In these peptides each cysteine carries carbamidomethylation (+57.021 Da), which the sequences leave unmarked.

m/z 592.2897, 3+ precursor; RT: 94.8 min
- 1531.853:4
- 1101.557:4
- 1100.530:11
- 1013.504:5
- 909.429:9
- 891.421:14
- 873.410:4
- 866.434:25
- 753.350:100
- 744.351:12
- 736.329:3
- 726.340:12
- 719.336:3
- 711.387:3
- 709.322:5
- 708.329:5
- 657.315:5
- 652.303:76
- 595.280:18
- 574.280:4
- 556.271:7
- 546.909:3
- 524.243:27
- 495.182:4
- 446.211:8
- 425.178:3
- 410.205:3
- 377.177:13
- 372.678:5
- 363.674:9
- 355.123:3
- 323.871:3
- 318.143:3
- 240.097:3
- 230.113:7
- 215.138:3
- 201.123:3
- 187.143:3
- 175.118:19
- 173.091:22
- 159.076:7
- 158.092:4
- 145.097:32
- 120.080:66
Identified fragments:
175.12,y1 +R
377.18,y3 +SD
524.24,y4 +F
595.28,y5 +A
652.30,y6 +G
753.35,y7 +T
866.43,y8 +I
1013.50,y9 +F
1100.53,y10 +S
173.09,b2 +TA
230.11,b3 +G
574.28,b7
909.43,b10 +TSF
158.09,y1-NH3
318.14,y6-NH3++
736.33,y7-NH3
556.27,b7-H2O
657.32,b8-H2O
744.35,b9-H2O
891.42,b10-H2O
145.10,a2
159.08,int. TG
187.14,int. LT-CO
201.12,int. SL
215.14,int. LT
120.08,immonium F
Likeliest peptide: TAGGSSLTSFITGAFSDR
Estimated probability: 0.99
Lower-ranked matches: nothing close
PTMs: none
Elemental formula: C76H119N21O28
Calculated mass: 1773.8533 Da
From protein: Uncharacterized protein (NVIE_015560, A0A060HKN7)
Residues the ladder does not order: T1-A2, G4-L7, S16-D17

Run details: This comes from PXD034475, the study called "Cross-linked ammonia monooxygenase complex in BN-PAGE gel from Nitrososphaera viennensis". The sample material stems from Nitrososphaera viennensis EN76. Membranes from ultracentrifugation, DDM extraction, BN-PAGE; AMO band cut and cross-linked in-gel with DSSO, trypsin digestion; nano-LC (UltiMate 3000 RSLC) on Q Exactive HF-X, with or without FAIMS at CV -40/-55/-70 V. The peptides come from proteins digested with trypsin. Fragmentation was carried out by HCD.